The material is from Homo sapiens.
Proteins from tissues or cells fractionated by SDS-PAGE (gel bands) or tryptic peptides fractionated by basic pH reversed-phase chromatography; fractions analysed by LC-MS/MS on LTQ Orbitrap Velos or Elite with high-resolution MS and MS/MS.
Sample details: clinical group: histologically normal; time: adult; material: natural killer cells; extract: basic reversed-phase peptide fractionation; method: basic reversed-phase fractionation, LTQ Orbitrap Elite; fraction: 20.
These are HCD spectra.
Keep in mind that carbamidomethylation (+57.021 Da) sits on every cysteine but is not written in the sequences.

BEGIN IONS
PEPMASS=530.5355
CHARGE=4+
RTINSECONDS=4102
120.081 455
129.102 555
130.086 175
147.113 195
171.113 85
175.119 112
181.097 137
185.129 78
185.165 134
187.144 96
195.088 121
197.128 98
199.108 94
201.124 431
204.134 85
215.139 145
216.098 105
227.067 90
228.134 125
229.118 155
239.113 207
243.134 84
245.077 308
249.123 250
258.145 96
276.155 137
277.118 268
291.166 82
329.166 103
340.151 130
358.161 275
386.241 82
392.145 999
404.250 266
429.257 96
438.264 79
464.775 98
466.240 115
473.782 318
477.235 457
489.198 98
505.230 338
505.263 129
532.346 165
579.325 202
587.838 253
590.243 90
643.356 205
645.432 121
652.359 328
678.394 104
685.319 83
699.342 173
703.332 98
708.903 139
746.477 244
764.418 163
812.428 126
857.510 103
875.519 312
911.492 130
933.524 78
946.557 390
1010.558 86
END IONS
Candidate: FEDIPTLEDLAETLKKEK [secure]
Modifications: none
Bond coverage: 14 of 17
Taxon: Homo sapiens
Order taken from the database: F1-E2, P5-T6, D9-L10
Identified fragments: 120.081 [Imm-F] | 129.102 [y1-H2O] | 130.086 [y1-NH3] | 147.113 [y1] | 171.113 [PT-CO internal] | 181.097 [PT-H2O internal] | 185.129 [LA internal] | 187.144 [TL-CO internal] | 197.128 [TL-H2O internal] | 199.108 [PT internal] | 201.124 [DI-CO internal] | 215.139 [TL internal] | 227.067 [ED-H2O internal] | 229.118 [DI internal] | 243.134 [LE internal] | 245.077 [ED internal] | 249.123 [a2] | 258.145 [y2-H2O] | 276.155 [y2] | 277.118 [b2] | 340.151 [EDI-H2O internal] | 358.161 [EDI internal] | 386.241 [y3-H2O] | 392.145 [b3] | 404.250 [y3] | 429.257 [y7-H2O 2+] | 438.264 [y7 2+] | 464.775 [y8-H2O 2+] | 473.782 [y8 2+] | 477.235 [a4] | 505.230 [b4] | 532.346 [y4] | 579.325 [y10-NH3 2+] | 587.838 [y10 2+] | 643.356 [y11-H2O 2+] | 645.432 [y5] | 652.359 [y11 2+] | 685.319 [b6-H2O] | 703.332 [b6] | 708.903 [y12 2+] | 746.477 [y6] | 857.510 [y7-H2O] | 875.519 [y7] | 946.557 [y8]